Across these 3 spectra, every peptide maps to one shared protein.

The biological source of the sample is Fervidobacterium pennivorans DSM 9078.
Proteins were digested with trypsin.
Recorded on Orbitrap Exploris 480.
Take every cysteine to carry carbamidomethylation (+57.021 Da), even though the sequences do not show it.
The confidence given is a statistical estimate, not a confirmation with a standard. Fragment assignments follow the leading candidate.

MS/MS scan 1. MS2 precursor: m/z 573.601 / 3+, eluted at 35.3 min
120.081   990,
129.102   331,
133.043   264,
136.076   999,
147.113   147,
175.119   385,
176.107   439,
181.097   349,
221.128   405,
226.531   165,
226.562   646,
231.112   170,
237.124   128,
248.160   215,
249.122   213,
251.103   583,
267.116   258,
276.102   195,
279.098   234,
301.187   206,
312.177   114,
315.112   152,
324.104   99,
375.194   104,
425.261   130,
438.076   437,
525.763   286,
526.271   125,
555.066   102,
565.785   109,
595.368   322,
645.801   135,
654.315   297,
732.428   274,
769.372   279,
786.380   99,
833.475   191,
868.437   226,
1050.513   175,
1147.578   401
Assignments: y1 175.119, y2 312.177, y3 425.261, y5 595.368, y6 732.428, y7 833.475, y9 1050.513, y9²⁺ 525.763, y10 1147.578, y11²⁺ 654.315, b2 249.122, y10-NH3²⁺ 565.785, y11-NH3²⁺ 645.801, b2-H2O 231.112, a2 221.128, internal CPG 315.112, Imm-F 120.081, Imm-C(cam) 133.043, Imm-Y 136.076
Best hit: FTYCPGCTHGIIHR 0.99

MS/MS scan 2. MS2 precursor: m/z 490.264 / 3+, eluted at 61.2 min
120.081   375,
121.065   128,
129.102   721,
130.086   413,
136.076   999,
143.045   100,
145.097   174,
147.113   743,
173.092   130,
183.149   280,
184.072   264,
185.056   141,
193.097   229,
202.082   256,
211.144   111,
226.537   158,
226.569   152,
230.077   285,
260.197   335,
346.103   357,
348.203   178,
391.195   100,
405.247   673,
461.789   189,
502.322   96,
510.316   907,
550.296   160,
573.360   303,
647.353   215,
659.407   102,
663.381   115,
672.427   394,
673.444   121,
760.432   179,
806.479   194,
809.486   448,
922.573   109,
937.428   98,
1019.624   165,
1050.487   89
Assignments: y1 147.113, y2 260.197, y4 502.322, y5 573.360, y6 672.427, y7 809.486, y7²⁺ 405.247, y8 922.573, y8²⁺ 461.789, y9 1019.624, y9²⁺ 510.316, b2 230.077, y1-H2O 129.102, y1-NH3 130.086, a2 202.082, internal PL-CO 183.149, internal PL 211.144, internal PLH 348.203, internal PLHVAE 647.353, Imm-Y 136.076
Best hit: NDGYPLHVAEIIK 0.99

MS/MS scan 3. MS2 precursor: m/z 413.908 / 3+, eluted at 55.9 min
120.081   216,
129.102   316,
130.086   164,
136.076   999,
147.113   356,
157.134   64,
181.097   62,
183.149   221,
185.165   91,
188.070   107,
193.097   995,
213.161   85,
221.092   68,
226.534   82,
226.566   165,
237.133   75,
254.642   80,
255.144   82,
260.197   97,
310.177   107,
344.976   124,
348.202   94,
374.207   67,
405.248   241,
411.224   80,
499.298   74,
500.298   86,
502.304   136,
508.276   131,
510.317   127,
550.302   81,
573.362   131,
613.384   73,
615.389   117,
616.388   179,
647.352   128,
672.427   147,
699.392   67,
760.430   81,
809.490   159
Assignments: y1 147.113, y2 260.197, y5 573.362, y6 672.427, y7 809.490, y7²⁺ 405.248, y9²⁺ 510.317, b2 221.092, y1-H2O 129.102, y1-NH3 130.086, a2 193.097, internal HV 237.133, internal PLH 348.202, internal YPL 374.207, internal PLHVAE 647.352, Imm-Y 136.076
Best hit: GYPLHVAEIIK 0.99

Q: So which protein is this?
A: 2-oxoacid:ferredoxin oxidoreductase, beta subunit (Ferpe_0350, H9UAE8).

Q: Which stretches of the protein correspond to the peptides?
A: FTYCPGCTHGIIHR (18-31), NDGYPLHVAEIIK (155-167), GYPLHVAEIIK (157-167).

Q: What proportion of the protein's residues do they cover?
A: Of the 251 residues in the protein, the peptides cover 27, or 11%.